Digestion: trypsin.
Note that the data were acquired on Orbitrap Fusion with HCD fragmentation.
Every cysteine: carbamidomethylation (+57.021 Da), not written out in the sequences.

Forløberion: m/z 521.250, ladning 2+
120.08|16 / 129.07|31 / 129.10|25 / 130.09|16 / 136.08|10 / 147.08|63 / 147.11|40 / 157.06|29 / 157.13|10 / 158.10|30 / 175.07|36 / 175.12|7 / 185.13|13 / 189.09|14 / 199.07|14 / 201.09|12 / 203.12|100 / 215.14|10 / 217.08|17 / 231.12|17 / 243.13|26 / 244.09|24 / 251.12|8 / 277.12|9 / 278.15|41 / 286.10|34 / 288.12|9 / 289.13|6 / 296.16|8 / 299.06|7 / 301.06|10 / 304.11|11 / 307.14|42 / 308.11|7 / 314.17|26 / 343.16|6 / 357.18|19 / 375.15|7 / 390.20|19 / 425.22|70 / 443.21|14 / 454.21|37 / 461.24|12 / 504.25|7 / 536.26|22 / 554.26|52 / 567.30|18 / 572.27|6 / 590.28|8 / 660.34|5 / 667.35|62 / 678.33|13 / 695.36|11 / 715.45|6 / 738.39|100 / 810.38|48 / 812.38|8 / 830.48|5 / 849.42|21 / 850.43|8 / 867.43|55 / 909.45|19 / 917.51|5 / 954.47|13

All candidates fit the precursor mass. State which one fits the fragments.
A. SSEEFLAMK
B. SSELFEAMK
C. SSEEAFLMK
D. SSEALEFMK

Candidate D.

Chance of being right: 99%
Peak assignments: 147.11 is y1; 278.15 is y2; 425.22 is y3; 554.26 is y4; 667.35 is y5; 738.39 is y6; 867.43 is y7; 954.47 is y8; 175.07 is b2; 304.11 is b3; 375.15 is b4; 129.10 is y1-H2O; 130.09 is y1-NH3; 536.26 is y4-H2O; 849.42 is y7-H2O; 157.06 is b2-H2O; 286.10 is b3-H2O; 147.08 is a2; 157.13 is internal-AL-CO; 185.13 is internal-AL; 189.09 is internal-SE-CO; 199.07 is internal-SE-H2O; 201.09 is internal-EA; 215.14 is internal-LE-CO; 217.08 is internal-SE; 243.13 is internal-LE; 277.12 is internal-EF; 288.12 is internal-SEA; 296.16 is internal-EAL-H2O; 314.17 is internal-EAL; 390.20 is internal-LEF; 443.21 is internal-EALE; 461.24 is internal-ALEF; 120.08 is immonium F
Probably co-isolated: MVDQLFCK [z=2] - 231.12 is b2; 307.14 is y2; 454.21 is y3; 567.30 is y4; 695.36 is y5; 810.38 is y6; 909.45 is y7